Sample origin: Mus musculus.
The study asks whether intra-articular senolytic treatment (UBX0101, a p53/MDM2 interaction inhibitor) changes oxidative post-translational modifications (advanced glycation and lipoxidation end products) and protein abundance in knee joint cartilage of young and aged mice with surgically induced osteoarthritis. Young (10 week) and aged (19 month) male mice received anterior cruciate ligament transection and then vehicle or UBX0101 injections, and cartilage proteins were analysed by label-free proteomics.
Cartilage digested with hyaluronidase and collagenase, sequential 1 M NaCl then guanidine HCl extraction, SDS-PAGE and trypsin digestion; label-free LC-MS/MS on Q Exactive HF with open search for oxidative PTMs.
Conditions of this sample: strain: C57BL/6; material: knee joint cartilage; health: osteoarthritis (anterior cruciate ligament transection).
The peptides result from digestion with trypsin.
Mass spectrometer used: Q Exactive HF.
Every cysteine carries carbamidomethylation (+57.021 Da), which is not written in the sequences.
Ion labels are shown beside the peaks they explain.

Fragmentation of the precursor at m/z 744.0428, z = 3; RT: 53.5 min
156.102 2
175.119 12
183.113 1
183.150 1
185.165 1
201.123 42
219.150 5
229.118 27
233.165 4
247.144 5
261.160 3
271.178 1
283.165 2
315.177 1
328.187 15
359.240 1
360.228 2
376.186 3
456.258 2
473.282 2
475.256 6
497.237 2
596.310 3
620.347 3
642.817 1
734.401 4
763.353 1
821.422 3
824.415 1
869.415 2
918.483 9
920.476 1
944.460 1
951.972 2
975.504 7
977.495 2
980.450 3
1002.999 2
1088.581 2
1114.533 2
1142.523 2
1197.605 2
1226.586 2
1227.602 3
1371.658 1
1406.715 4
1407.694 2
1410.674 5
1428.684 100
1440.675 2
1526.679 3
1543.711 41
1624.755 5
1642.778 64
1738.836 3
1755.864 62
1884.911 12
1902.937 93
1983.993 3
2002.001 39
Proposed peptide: no peptide assigned
Precursor neutral mass: 2229.107 Da